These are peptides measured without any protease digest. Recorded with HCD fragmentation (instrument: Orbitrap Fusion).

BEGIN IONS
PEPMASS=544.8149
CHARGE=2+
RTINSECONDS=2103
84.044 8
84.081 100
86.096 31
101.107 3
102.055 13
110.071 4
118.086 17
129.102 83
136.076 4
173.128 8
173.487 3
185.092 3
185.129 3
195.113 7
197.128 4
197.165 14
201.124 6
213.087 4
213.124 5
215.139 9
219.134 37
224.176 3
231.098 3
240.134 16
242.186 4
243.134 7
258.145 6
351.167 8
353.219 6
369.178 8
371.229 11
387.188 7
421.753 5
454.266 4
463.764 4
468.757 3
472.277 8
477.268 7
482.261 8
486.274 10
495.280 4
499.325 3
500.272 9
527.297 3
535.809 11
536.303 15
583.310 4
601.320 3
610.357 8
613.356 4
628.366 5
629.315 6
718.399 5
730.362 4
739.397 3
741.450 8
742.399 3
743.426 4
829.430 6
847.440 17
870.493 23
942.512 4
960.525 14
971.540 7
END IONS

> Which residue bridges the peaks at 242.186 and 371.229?
The gap equals 129.043 and corresponds to glutamate (E), which has a residue mass of 129.043.

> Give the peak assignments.
118.086 y(1), 219.134 y(2), 718.399 y(6), 847.440 y(7), 960.525 y(8), 242.186 b(2), 371.229 b(3), 499.325 b(4), 628.366 b(5), 741.450 b(6), 870.493 b(7), 971.540 b(8), 486.274 b(8)++, 201.124 y(2)-H2O, 829.430 y(7)-H2O, 942.512 y(8)-H2O, 224.176 b(2)-H2O, 353.219 b(3)-H2O, 610.357 b(5)-H2O, 477.268 b(8)-H2O++, 101.107 a(1), 535.809 precursor-H2O++, 536.303 precursor-NH3++, 369.178 internal EKE-H2O, 387.188 internal EKE, 500.272 internal IEKE, 84.044 imm(E-H2O), 84.081 imm(K-NH3), 86.096 imm(L/I), 102.055 imm(E)

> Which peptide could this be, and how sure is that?
KIEKELETV [confident]

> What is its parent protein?
14-3-3 protein eta (YWHAH, Q04917), residues 88 to 96.

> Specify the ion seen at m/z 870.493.
What appears at m/z 870.493 is b(7), namely the first 7 residues (KIEKELE), charge 1+.